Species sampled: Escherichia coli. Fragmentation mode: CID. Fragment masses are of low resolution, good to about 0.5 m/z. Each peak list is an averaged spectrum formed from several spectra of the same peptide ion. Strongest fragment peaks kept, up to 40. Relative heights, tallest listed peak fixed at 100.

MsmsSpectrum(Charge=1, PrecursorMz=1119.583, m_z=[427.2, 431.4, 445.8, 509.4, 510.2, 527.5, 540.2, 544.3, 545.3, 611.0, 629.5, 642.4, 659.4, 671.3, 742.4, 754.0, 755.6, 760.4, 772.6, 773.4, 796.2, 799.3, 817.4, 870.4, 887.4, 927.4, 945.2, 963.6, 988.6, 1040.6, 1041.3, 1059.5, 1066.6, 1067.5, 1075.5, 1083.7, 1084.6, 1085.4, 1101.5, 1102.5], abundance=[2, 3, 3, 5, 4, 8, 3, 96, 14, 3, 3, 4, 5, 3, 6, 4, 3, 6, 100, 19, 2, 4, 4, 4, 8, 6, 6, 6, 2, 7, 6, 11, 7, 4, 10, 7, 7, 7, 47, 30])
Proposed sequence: MTDLDLAGKR (confident, 99%)
Modified residues: none | Chemical formula: C46H82N14O16S | Explained intensity: 59% | Bond coverage: 3 of 9 | Order taken from the database: M1-T2, L4-D5, L6-R10
Fragment annotation: y7 772.6, y5 544.3, precursor-H2O 1101.5, y7 iso1 773.4, y5 iso1 545.3, y8 887.4